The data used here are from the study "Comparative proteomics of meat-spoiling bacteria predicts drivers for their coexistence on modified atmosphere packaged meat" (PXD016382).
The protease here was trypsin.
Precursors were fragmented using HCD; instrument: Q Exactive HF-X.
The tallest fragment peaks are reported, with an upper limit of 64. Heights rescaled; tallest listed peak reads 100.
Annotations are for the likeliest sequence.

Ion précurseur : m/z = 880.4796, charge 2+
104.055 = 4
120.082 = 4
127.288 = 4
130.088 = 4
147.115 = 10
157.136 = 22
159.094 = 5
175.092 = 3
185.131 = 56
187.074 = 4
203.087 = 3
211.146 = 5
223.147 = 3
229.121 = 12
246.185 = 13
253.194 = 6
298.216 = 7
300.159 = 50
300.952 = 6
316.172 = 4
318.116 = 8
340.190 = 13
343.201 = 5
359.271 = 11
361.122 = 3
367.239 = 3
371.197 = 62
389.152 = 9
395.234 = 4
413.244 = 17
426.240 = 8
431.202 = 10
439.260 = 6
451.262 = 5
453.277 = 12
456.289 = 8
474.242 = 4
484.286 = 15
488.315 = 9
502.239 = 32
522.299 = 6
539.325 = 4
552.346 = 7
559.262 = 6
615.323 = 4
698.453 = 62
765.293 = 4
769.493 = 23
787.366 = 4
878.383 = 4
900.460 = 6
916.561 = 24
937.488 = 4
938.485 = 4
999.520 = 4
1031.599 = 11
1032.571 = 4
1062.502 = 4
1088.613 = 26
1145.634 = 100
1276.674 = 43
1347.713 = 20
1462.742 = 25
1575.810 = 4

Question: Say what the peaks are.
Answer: 147.115 = y1 +K; 246.185 = y2 +V; 359.271 = y3 +I; 488.315 = y4 +E; 698.453 = y6 +PL; 769.493 = y7 +A; 916.561 = y8 +F; 1031.599 = y9 +D; 1088.613 = y10 +G; 1145.634 = y11 +G; 1276.674 = y12 +M; 1347.713 = y13 +A; 1462.742 = y14 +D; 185.131 = b2 +IA; 298.216 = b3 +I; 413.244 = b4 +D; 484.286 = b5 +A; 615.323 = b6 +M; 1062.502 = b11; 130.088 = y1-NH3; 395.234 = b4-H2O; 157.136 = a2; 456.289 = a5; 175.092 = int(AM-CO); 187.074 = int(DA); 203.087 = int(AM); 211.146 = int(PL); 229.121 = int(ID); 300.159 = int(AID); 316.172 = int(FAP); 318.116 = int(DAM); 340.190 = int(PLE); 361.122 = int(MGGD); 371.197 = int(AIDA); 431.202 = int(IDAM); 453.277 = int(PLEI); 552.346 = int(PLEIV); 104.055 = imm(M); 120.082 = imm(F)

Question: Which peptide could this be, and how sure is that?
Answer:
1. IAIDAMGGDFAPLEIVK, confident

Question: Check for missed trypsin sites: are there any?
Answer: Count: 0.